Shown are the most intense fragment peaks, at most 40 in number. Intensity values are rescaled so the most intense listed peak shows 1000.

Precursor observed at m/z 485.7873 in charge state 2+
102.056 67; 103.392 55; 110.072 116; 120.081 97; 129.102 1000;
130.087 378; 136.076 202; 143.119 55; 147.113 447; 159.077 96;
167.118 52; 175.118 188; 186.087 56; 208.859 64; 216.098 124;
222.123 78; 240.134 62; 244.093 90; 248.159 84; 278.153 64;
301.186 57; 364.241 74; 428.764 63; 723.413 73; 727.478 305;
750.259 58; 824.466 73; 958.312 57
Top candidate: NELRPLTK, 95%
Elemental formula: C42H75N13O13 | Theoretical neutral mass: 969.5607 Da | Mass error: -0.7 ppm | Explained intensity: 67% | Backbone bonds with an ion: 4 of 7 | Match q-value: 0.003 | Residues the ladder does not order: L3-L6
Fragment annotation:
- 147.113: y1
- 248.159: y2
- 727.478: y6
- 364.241: y6++
- 428.764: y7++
- 244.093: b2
- 723.413: b6
- 824.466: b7
- 129.102: y1-H2O
- 130.087: y1-NH3
- 216.098: a2
- 102.056: immonium E

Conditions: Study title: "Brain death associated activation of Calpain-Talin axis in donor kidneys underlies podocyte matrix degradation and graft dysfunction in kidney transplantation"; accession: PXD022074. The analysed material came from Homo sapiens. Sample conditions: run type: fraction series; material: kidney cortex biopsy, pooled; fraction: gel slice 09. Enzymatic digestion was performed using trypsin. What were the spectra measured on? Q Exactive HF.